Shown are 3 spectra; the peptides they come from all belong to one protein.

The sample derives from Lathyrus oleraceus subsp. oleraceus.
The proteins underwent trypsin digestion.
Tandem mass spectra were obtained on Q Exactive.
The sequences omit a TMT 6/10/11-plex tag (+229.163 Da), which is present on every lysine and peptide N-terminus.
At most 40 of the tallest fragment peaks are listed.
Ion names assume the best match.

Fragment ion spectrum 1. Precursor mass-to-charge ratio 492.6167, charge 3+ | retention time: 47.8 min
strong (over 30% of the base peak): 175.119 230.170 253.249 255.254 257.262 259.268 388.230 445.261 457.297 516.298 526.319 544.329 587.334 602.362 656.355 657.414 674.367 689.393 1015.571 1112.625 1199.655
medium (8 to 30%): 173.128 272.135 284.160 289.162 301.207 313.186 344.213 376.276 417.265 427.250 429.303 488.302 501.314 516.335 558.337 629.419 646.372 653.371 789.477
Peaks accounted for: 175.119 is y1 +R, 289.162 is y2 +N, 388.230 is y3 +V, 501.314 is y4 +L, 602.362 is y5 +T, 689.393 is y6 +S, 301.207 is b1 +A, 445.261 is b3 +GS, 516.298 is b4 +A, 587.334 is b5 +A, 674.367 is b6 +S, 272.135 is y2-NH3, 427.250 is b3-H2O, 656.355 is b6-H2O, 417.265 is a3, 488.302 is a4, 646.372 is a6, 230.170 is whole tag
Best hit: AGSAASLSTLVNR
Reliability: secure
Also possible: none found

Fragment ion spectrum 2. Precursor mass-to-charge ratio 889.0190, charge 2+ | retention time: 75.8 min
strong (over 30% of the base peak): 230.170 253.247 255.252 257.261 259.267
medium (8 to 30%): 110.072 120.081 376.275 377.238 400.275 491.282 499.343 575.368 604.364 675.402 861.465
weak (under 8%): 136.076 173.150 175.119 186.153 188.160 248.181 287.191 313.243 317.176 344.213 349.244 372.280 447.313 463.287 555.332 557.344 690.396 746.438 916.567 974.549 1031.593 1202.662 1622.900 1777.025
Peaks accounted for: 376.275 is y1 +K, 447.313 is y2 +A, 575.368 is y3 +Q, 690.396 is y4 +D, 916.567 is y6 +LI, 1031.593 is y7 +D, 377.238 is b1 +F, 491.282 is b2 +N, 604.364 is b3 +I, 675.402 is b4 +A, 746.438 is b5 +A, 861.465 is b6 +D, 974.549 is b7 +L, 1202.662 is b9 +ID, 349.244 is a1, 463.287 is a2, 1777.025 is parent, 120.081 is immonium F, 230.170 is whole tag
Best hit: FNIAADLIDQAK
Reliability: secure
Also possible: none found

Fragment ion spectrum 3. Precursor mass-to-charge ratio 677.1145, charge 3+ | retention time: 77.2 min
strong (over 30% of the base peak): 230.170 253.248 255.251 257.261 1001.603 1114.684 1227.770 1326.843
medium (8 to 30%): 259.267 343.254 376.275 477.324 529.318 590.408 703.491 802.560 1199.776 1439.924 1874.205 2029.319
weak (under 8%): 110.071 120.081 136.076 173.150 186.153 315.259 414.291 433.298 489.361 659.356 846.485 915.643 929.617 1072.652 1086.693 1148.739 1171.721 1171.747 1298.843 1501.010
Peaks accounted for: 376.275 is y1 +K, 477.324 is y2 +T, 590.408 is y3 +I, 703.491 is y4 +L, 802.560 is y5 +V, 915.643 is y6 +L, 1501.010 is y9 +KDL, 343.254 is b1 +L, 414.291 is b2 +A, 529.318 is b3 +D, 1001.603 is b5 +KD, 1114.684 is b6 +L, 1227.770 is b7 +L, 1326.843 is b8 +V, 1439.924 is b9 +L, 315.259 is a1, 1086.693 is a6, 1199.776 is a7, 1298.843 is a8, 2029.319 is parent, 659.356 is int ADKD, 230.170 is whole tag
Best hit: LADKDLLVLITK
Reliability: secure
Also possible: none found

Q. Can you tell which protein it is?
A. Alpha-glucan water dikinase 1 (KIW84_043385, A0A9D4XFA3, Pisum sativum).

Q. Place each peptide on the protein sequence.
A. LADKDLLVLITK (442-453), FNIAADLIDQAK (595-606), AGSAASLSTLVNR (996-1008).

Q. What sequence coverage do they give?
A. 37 out of 1480 residues (2%).